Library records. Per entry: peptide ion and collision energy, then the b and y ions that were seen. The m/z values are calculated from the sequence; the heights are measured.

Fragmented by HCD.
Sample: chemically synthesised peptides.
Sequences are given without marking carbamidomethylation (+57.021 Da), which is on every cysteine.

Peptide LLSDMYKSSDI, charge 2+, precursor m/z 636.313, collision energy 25
peak 132.102 I=62 y1
peak 227.175 I=482 b2
peak 247.129 I=76 y2
peak 314.207 I=64 b3
peak 429.234 I=56 b4
peak 523.229 I=24 y9^2+
peak 549.288 I=133 y5
peak 560.275 I=26 b5
peak 570.766 I=77 b10^2+
peak 579.771 I=61 y10^2+
peak 712.351 I=207 y6
peak 723.338 I=16 b6
peak 938.465 I=16 b8
peak 958.419 I=126 y8
peak 1025.497 I=36 b9
peak 1045.451 I=999 y9
peak 1140.524 I=110 b10
peak 1158.535 I=109 y10

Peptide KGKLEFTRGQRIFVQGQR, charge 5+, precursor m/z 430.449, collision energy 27
peak 175.119 I=274 y1
peak 180.603 I=21 y3^2+
peak 186.120 I=104 b5^3+
peak 186.124 I=104 b2
peak 303.178 I=123 y2
peak 314.219 I=31 b3
peak 360.199 I=999 y3
peak 424.243 I=660 y7^2+
peak 482.608 I=180 y12^3+
peak 488.258 I=254 y4
peak 521.304 I=133 b13^3+
peak 531.630 I=835 y13^3+
peak 554.326 I=485 b14^3+
peak 574.645 I=412 y14^3+
peak 594.833 I=32 y10^2+
peak 597.013 I=35 b15^3+
peak 612.339 I=494 y15^3+
peak 616.020 I=62 b16^3+

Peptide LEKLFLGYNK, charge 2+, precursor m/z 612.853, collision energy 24
peak 147.113 I=89 y1
peak 243.134 I=244 b2
peak 261.156 I=134 y2
peak 371.229 I=163 b3
peak 424.219 I=41 y3
peak 481.241 I=268 y4
peak 484.313 I=265 b4
peak 491.790 I=999 y8^2+
peak 556.311 I=257 y9^2+
peak 594.325 I=225 y5
peak 631.381 I=149 b5
peak 741.393 I=597 y6
peak 744.465 I=190 b6
peak 801.487 I=21 b7
peak 854.477 I=590 y7
peak 964.550 I=85 b8
peak 982.572 I=361 y8
peak 1078.593 I=67 b9
peak 1111.615 I=21 y9

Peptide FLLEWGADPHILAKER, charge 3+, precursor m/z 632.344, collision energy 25
peak 175.119 I=36 y1
peak 261.160 I=566 b2
peak 374.244 I=173 b3
peak 432.257 I=22 y3
peak 433.764 I=25 y7^2+
peak 482.290 I=768 y8^2+
peak 503.286 I=140 b4
peak 503.294 I=140 y4
peak 539.804 I=38 y9^2+
peak 575.322 I=73 y10^2+
peak 603.833 I=685 y11^2+
peak 616.378 I=72 y5
peak 689.366 I=56 b5
peak 696.869 I=908 b12^2+
peak 696.873 I=908 y12^2+
peak 729.462 I=41 y6
peak 746.387 I=16 b6
peak 761.394 I=645 y13^2+
peak 817.424 I=19 b7
peak 817.936 I=999 y14^2+
peak 874.478 I=45 y15^2+
peak 932.451 I=65 b8
peak 963.573 I=198 y8

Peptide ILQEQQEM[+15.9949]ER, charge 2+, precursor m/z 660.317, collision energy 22
peak 175.119 I=62 y1
peak 227.175 I=261 b2
peak 304.162 I=63 y2
peak 354.653 I=2 y5^2+
peak 355.234 I=249 b3
peak 418.682 I=18 y6^2+
peak 451.197 I=101 y3
peak 483.203 I=6 y7^2+
peak 484.277 I=124 b4
peak 547.233 I=999 y8^2+
peak 580.240 I=173 y4
peak 603.775 I=340 y9^2+
peak 612.335 I=95 b5
peak 708.298 I=230 y5
peak 740.394 I=57 b6
peak 836.357 I=222 y6
peak 869.436 I=34 b7
peak 965.399 I=364 y7
peak 1016.472 I=20 b8
peak 1093.458 I=281 y8
peak 1145.514 I=24 b9
peak 1206.542 I=17 y9

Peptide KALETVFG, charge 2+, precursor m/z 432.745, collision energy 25
peak 200.139 I=4 b2
peak 223.108 I=667 y2
peak 272.160 I=4 b5^2+
peak 313.223 I=17 b3
peak 321.695 I=15 b6^2+
peak 322.176 I=8 y3
peak 395.229 I=8 b7^2+
peak 423.224 I=6 y4
peak 442.266 I=41 b4
peak 543.314 I=99 b5
peak 552.266 I=3 y5
peak 642.382 I=999 b6
peak 789.451 I=45 b7

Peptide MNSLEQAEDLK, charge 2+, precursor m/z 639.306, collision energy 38
peak 147.113 I=479 y1
peak 246.091 I=999 b2
peak 260.197 I=974 y2
peak 333.123 I=570 b3
peak 375.224 I=505 y3
peak 446.207 I=16 b4
peak 504.266 I=382 y4
peak 575.304 I=696 y5
peak 703.362 I=355 y6
peak 774.345 I=21 b7
peak 832.405 I=728 y7
peak 945.489 I=263 y8
peak 1032.521 I=403 y9
peak 1146.564 I=125 y10